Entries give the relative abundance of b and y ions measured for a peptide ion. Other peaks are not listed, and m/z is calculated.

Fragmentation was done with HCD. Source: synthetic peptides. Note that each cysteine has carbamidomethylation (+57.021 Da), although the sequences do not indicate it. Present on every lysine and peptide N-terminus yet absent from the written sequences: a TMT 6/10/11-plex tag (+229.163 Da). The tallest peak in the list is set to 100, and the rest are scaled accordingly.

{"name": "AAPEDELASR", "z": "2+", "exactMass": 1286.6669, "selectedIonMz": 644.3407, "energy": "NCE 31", "x": [175.119, 262.151, 301.207, 333.188, 372.244, 446.272, 458.722, 494.241, 575.315, 598.340, 690.342, 713.367, 842.409, 916.437, 955.493, 987.474, 1026.531], "height": [35, 6, 55, 5, 75, 37, 4, 2, 100, 19, 18, 81, 46, 45, 14, 22, 14], "label": ["y1", "y2", "b1", "y3", "b2", "y4", "y8(2+)", "y9(2+)", "y5", "b4", "y6", "b5", "b6", "y8", "b7", "y9", "b8"]}

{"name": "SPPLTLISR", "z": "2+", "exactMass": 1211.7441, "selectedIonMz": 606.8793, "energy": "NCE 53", "x": [175.119, 262.151, 317.202, 375.235, 400.255, 414.255, 488.319, 511.308, 589.367, 624.392, 702.451, 725.440, 799.504, 838.524, 896.556], "height": [89, 30, 100, 16, 2, 19, 13, 5, 24, 48, 13, 28, 22, 3, 17], "label": ["y1", "y2", "b1", "y3", "y7(2+)", "b2", "y4", "b3", "y5", "b4", "y6", "b5", "y7", "b6", "y8"]}

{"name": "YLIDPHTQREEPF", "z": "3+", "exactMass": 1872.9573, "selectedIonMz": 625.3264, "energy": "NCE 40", "x": [166.086, 263.139, 393.234, 506.318, 522.249, 570.775, 619.402, 677.325, 734.429, 805.384, 831.481, 906.432, 1043.490, 1140.543], "height": [9, 41, 50, 50, 14, 2, 18, 4, 100, 10, 2, 51, 10, 2], "label": ["y1", "y2", "b1", "b2", "y8(2+)", "y9(2+)", "b3", "y5", "b4", "y6", "b5", "y7", "y8", "y9"]}

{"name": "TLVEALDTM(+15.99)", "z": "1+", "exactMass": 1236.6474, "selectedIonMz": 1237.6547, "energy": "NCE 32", "x": [166.053, 267.101, 331.218, 382.128, 444.302, 543.370, 672.413, 743.450, 856.534, 971.561, 1072.609], "height": [2, 3, 23, 1, 50, 61, 100, 95, 43, 80, 15], "label": ["y1", "y2", "b1", "y3", "b2", "b3", "b4", "b5", "b6", "b7", "b8"]}

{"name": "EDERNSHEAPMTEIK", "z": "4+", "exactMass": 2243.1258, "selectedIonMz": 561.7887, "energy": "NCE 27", "x": [245.184, 309.705, 360.229, 366.511, 376.276, 409.525, 433.204, 465.555, 474.275, 489.360, 509.235, 509.794, 542.917, 549.262, 585.932, 590.972, 613.784, 618.402, 623.626, 649.302, 697.829, 719.450, 763.349, 813.873, 850.491, 878.394, 947.543], "height": [6, 2, 5, 1, 71, 7, 30, 23, 17, 52, 14, 2, 15, 6, 26, 8, 20, 25, 1, 100, 3, 23, 28, 10, 4, 28, 3], "label": ["y2(2+)", "y3(2+)", "y4(2+)", "b7(3+)", "y1", "b8(3+)", "b9(3+)", "b10(3+)", "y6(2+)", "y2", "b11(3+)", "y7(2+)", "b12(3+)", "b7(2+)", "b13(3+)", "y13(3+)", "b8(2+)", "y3", "b14(3+)", "b9(2+)", "b10(2+)", "y4", "b11(2+)", "b12(2+)", "y5", "b13(2+)", "y6"]}

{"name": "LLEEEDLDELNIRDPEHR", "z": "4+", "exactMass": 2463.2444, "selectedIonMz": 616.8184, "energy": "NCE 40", "x": [175.119, 312.178, 343.254, 405.204, 456.338, 461.746, 518.768, 538.273, 575.310, 585.381, 639.831, 653.300, 697.345, 714.424, 753.887, 811.400, 843.466, 922.485, 958.493, 1012.523], "height": [43, 50, 55, 1, 63, 2, 5, 100, 10, 72, 13, 3, 16, 45, 6, 4, 8, 3, 37, 2], "label": ["y1", "y2", "b1", "y6(2+)", "b2", "y7(2+)", "y8(2+)", "y4", "y9(2+)", "b3", "y10(2+)", "y5", "y11(2+)", "b4", "y12(2+)", "y13(2+)", "b5", "y7", "b6", "b15(2+)"]}

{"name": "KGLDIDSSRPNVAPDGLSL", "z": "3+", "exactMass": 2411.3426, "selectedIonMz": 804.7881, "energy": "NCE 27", "x": [219.134, 436.784, 550.839, 601.319, 672.356, 715.922, 871.004, 906.523, 1012.562, 1041.073, 1097.615], "height": [75, 88, 50, 38, 12, 12, 25, 100, 25, 25, 75], "label": ["y2", "b4(2+)", "b6(2+)", "y6", "y7", "b9(2+)", "b12(2+)", "b13(2+)", "b15(2+)", "b16(2+)", "b17(2+)"]}

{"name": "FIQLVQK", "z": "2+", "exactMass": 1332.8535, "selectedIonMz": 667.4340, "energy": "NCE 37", "x": [376.276, 377.239, 490.323, 504.334, 603.403, 618.381, 716.487, 731.465, 830.534, 844.545, 957.629, 958.592], "height": [46, 100, 54, 67, 60, 83, 43, 61, 50, 47, 42, 28], "label": ["y1", "b1", "b2", "y2", "y3", "b3", "y4", "b4", "b5", "y5", "y6", "b6"]}

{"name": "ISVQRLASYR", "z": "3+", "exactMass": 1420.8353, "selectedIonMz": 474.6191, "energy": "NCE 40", "x": [175.119, 338.182, 343.254, 383.222, 407.261, 425.214, 430.286, 447.251, 463.803, 496.251, 496.785, 499.321, 529.355, 540.301, 542.837, 609.336, 624.369, 657.413, 813.514, 893.495, 1079.596, 1084.668], "height": [92, 12, 40, 5, 28, 33, 100, 4, 8, 74, 5, 17, 68, 27, 30, 63, 14, 20, 1, 1, 1, 1], "label": ["y1", "y2", "b1", "y6(2+)", "b5(2+)", "y3", "b2", "y7(2+)", "b6(2+)", "y4", "y8(2+)", "b7(2+)", "b3", "y9(2+)", "b8(2+)", "y5", "b9(2+)", "b4", "b5", "y7", "y9", "b8"]}

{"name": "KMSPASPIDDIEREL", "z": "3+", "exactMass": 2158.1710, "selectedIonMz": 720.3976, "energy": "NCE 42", "x": [132.102, 294.218, 359.738, 403.254, 417.246, 451.780, 487.299, 530.815, 546.288, 579.341, 587.428, 635.883, 659.372, 693.397, 718.469, 750.910, 774.399, 805.501, 889.426, 973.591, 1002.510, 1060.623, 1099.563, 1186.595, 1257.632, 1354.685, 1441.717, 1572.757], "height": [7, 49, 41, 100, 43, 11, 66, 67, 35, 4, 44, 8, 75, 11, 16, 33, 53, 15, 29, 9, 22, 9, 26, 10, 6, 9, 3, 3], "label": ["y1", "b1(2+)", "b2(2+)", "b3(2+)", "y3", "b4(2+)", "b5(2+)", "b6(2+)", "y4", "b7(2+)", "b1", "b8(2+)", "y5", "b9(2+)", "b2", "b10(2+)", "y6", "b3", "y7", "b5", "y8", "b6", "y9", "y10", "y11", "y12", "y13", "y14"]}

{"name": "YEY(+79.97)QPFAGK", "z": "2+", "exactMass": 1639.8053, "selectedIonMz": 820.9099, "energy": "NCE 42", "x": [376.276, 393.234, 433.297, 504.334, 522.276, 651.403, 748.456, 765.306, 876.514, 893.364, 990.417, 1119.544, 1137.486, 1208.523, 1248.586, 1265.544], "height": [41, 74, 76, 55, 100, 16, 80, 34, 3, 34, 4, 2, 7, 3, 1, 2], "label": ["y1", "b1", "y2", "y3", "b2", "y4", "y5", "b3", "y6", "b4", "b5", "y7", "b6", "b7", "y8", "b8"]}